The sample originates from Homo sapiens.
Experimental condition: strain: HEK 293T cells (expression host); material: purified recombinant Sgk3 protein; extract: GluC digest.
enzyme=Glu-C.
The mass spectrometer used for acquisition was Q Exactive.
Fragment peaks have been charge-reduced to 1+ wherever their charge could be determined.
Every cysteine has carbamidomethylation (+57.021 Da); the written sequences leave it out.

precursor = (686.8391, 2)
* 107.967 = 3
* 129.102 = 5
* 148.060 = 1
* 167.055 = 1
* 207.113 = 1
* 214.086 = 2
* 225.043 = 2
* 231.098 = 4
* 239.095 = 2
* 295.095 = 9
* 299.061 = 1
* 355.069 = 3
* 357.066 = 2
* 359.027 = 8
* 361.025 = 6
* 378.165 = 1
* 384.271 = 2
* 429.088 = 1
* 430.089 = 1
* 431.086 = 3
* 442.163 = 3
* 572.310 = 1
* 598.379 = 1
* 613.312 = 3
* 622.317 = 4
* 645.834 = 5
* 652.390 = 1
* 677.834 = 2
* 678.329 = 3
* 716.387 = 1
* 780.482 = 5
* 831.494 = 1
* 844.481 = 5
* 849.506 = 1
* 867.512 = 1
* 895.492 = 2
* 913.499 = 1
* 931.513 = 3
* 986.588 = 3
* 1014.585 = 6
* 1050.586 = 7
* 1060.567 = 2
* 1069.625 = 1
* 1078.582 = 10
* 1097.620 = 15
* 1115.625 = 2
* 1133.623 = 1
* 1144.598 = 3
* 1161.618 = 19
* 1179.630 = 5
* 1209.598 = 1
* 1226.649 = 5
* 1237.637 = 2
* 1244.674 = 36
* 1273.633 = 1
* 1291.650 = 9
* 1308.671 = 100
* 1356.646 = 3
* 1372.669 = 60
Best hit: VKRAM[+15.9949]NKSFM[+15.9949]E (0.90)
Modified residues: oxidation on M5 and oxidation on M10
Calculated mass: 1371.6639 Da
Precursor mass error: -0.2 ppm
Bond coverage: 6 of 10
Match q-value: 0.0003
Species: Homo sapiens
Neutral mass: 1371.664 Da
Order not shown by the fragments: V1-R3, A4-N6
Assigned peaks:
* 107.967 = 3 [?]
* 129.102 = 5 [?]
* 148.060 = 1 [y1]
* 167.055 = 1 [?]
* 207.113 = 1 [?]
* 214.086 = 2 [?]
* 225.043 = 2 [?]
* 231.098 = 4 [y2-CH4SO]
* 239.095 = 2 [?]
* 295.095 = 9 [y2]
* 299.061 = 1 [?]
* 355.069 = 3 [?]
* 357.066 = 2 [?]
* 359.027 = 8 [?]
* 361.025 = 6 [?]
* 378.165 = 1 [y3-CH4SO]
* 384.271 = 2 [b3]
* 429.088 = 1 [?]
* 430.089 = 1 [?]
* 431.086 = 3 [?]
* 442.163 = 3 [y3]
* 572.310 = 1 [?]
* 598.379 = 1 [?]
* 613.312 = 3 [b10++]
* 622.317 = 4 [?]
* 645.834 = 5 [?]
* 652.390 = 1 [b6-CH4SO]
* 677.834 = 2 [p-H2O++]
* 678.329 = 3 [p-NH3++]
* 716.387 = 1 [b6]
* 780.482 = 5 [b7-CH4SO]
* 831.494 = 1 [?]
* 844.481 = 5 [b7]
* 849.506 = 1 [?]
* 867.512 = 1 [b8-CH4SO]
* 895.492 = 2 [?]
* 913.499 = 1 [b8-H2O]
* 931.513 = 3 [b8]
* 986.588 = 3 [?]
* 1014.585 = 6 [b9-CH4SO]
* 1050.586 = 7 [a9]
* 1060.567 = 2 [b9-H2O]
* 1069.625 = 1 [?]
* 1078.582 = 10 [b9]
* 1097.620 = 15 [?]
* 1115.625 = 2 [?]
* 1133.623 = 1 [?]
* 1144.598 = 3 [?]
* 1161.618 = 19 [b10-CH4SO]
* 1179.630 = 5 [?]
* 1209.598 = 1 [y10-CH4SO]
* 1226.649 = 5 [?]
* 1237.637 = 2 [?]
* 1244.674 = 36 [?]
* 1273.633 = 1 [?]
* 1291.650 = 9 [?]
* 1308.671 = 100 [?]
* 1356.646 = 3 [?]
* 1372.669 = 60 [p]